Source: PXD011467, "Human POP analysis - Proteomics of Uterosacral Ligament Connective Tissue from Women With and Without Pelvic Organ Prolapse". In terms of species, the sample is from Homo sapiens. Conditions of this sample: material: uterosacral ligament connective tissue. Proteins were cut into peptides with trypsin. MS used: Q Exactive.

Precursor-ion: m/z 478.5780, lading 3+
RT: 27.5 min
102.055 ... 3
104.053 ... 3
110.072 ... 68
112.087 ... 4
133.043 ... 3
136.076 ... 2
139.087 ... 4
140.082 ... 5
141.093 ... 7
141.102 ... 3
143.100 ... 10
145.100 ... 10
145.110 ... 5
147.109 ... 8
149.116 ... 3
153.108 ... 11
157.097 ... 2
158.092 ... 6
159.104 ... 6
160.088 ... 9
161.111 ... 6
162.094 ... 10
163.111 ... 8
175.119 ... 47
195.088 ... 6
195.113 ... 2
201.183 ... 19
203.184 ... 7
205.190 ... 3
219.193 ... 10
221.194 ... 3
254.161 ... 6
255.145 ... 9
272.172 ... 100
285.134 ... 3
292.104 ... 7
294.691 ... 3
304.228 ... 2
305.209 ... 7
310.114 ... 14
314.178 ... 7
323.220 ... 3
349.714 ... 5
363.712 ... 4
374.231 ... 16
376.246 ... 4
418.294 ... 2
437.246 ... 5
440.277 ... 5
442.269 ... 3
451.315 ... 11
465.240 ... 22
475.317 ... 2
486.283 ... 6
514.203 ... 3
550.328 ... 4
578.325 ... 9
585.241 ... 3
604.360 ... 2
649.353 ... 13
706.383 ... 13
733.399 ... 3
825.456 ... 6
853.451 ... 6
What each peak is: Imm-H 110.072 | Imm-R-NH3 112.087 | Imm-C(cam) 133.043 | y1-NH3+ 158.092 | y1+ 175.119 | int(HG) 195.088 | y2-H2O+ 254.161 | y2-NH3+ 255.145 | y2+ 272.172 | int(FH) 285.134 | cleaved tag 305.209 | int(HGD) 310.114 | a1+ 437.246 | b1+ 465.240 | a2+ 550.328 | b2+ 578.325 | b3+ 649.353 | b4+ 706.383 | a5+ 825.456 | b5+ 853.451
Match: [iTRAQ8plex]-C[Carbamidomethyl]IAGFHGDPR - confident, 99%
Mods: an iTRAQ 8-plex tag on the N-terminus and carbamidomethylation on C1
Formula: C55[13C]7H96N19[15N]O17S
Calculated monoisotopic mass: 1432.7188 Da
Precursor error: -4.6 ppm
Matched intensity: 58%
Bonds covered: 7 of 9
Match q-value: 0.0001
Protein match: Laminin subunit beta-2 (LAMB2, P55268)
Protein's organism: Homo sapiens
Order not fixed by the main ion series: H6-D8